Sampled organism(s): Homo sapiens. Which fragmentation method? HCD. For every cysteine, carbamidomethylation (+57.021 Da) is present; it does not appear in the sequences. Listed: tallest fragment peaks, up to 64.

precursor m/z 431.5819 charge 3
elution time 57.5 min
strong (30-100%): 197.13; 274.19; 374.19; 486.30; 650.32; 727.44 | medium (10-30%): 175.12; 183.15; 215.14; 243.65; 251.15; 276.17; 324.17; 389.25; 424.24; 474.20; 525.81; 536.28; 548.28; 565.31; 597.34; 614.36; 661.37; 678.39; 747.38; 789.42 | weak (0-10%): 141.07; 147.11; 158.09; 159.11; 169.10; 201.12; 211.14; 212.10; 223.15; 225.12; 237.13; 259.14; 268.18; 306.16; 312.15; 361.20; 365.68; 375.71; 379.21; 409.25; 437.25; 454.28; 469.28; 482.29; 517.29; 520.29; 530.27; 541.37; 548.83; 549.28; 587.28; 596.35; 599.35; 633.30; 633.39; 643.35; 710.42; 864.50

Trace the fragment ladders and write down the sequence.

Precursor m/z 431.5819 at 3+ works out to 1291.724 Da neutral mass.

The y series goes from the C-terminus, and its starting value is water plus a proton (19.018):
y1 175.12: +156.10 = R
y2 276.17: +101.05 = T
y3 389.25: +113.08 = L/I
y4 486.30: +97.05 = P
y5 614.36: +128.06 = Q
y6 727.44: +113.08 = L/I
y7 864.50: +137.06 = H
How far from the last y ion to MH+? 428.23 = a gap that this step does not resolve

That gives <gap 428.23>HLQPLTR; these steps do not settle the rest. I and L are not distinguished.

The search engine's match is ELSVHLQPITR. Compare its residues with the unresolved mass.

ELSV weighs 428.227, for the gap of 428.23.
Whole peptide: calculated 1291.725 Da, measured 1291.724.

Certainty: 99%
Interpreted peaks: {"y_1-NH3+": 158.09, "y_1+": 175.12, "internal PI-CO": 183.15, "internal LS": 201.12, "internal PI": 211.14, "a_2+": 215.14, "internal HL-CO": 223.15, "b_2-H2O+": 225.12, "internal VH": 237.13, "y_4++": 243.65, "internal HL": 251.15, "y_2-NH3+": 259.14, "y_2+": 276.17, "internal SVH-H2O": 306.16, "b_3-H2O+": 312.15, "internal SVH": 324.17, "internal HLQ": 379.21, "y_3+": 389.25, "y_7-NH3++": 424.24, "internal LSVH": 437.25, "y_4-NH3+": 469.28, "y_8++": 482.29, "y_4+": 486.30, "y_9-NH3++": 517.29, "y_9++": 525.81, "b_5-H2O+": 548.28, "y_5-H2O+": 596.35, "y_5-NH3+": 597.34, "y_5+": 614.36, "b_6-H2O+": 661.37, "y_6-NH3+": 710.42, "y_6+": 727.44, "b_7-H2O+": 789.42, "y_7+": 864.50}